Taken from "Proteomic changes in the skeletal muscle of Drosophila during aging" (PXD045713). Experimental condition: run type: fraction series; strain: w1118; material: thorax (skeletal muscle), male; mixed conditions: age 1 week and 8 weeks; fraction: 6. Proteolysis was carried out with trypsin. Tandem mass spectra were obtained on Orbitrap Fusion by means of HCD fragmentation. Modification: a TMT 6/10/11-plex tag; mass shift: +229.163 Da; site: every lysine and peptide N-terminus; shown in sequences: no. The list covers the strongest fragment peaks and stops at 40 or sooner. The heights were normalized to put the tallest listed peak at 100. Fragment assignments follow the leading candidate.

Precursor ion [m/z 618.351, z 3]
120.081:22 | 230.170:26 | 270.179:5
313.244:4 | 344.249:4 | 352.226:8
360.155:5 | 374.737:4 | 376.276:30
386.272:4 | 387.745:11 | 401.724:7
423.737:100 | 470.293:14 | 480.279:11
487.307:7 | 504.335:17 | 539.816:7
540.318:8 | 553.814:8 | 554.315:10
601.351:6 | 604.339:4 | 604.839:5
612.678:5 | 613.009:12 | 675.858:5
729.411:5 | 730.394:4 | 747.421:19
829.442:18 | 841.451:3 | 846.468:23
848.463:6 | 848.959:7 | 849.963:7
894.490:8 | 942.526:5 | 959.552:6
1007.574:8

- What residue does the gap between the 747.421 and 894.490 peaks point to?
  The difference is 147.069, which corresponds to phenylalanine (F), residue mass 147.068.

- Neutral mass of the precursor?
  Neutral mass: 1852.031 Da; formula: (m/z − 1.00728) × 3.

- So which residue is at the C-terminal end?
  That is lysine (K).

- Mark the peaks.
  423.737 is b5 2+, 376.276 is y1, 230.170 is cleaved tag, 846.468 is b5, 120.081 is imm(F), 747.421 is y4, 829.442 is b5-NH3, 504.335 is y2, 470.293 is b2-NH3, 480.279 is b6 2+, 554.315 is b7 2+ iso1, 553.814 is b7 2+, 894.490 is y5, 1007.574 is y6, 487.307 is y2-NH3, 959.552 is b6, 601.351 is y3-NH3, 360.155 is int(PFD), 729.411 is y4-H2O, 942.526 is b6-NH3, 612.678 is precursor-NH3 3+, 730.394 is y4-NH3, 386.272 is b1

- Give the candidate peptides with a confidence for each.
  RTPFDLFENQK
Estimated confidence: confident

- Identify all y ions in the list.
  y1, y2, y4, y5 and y6.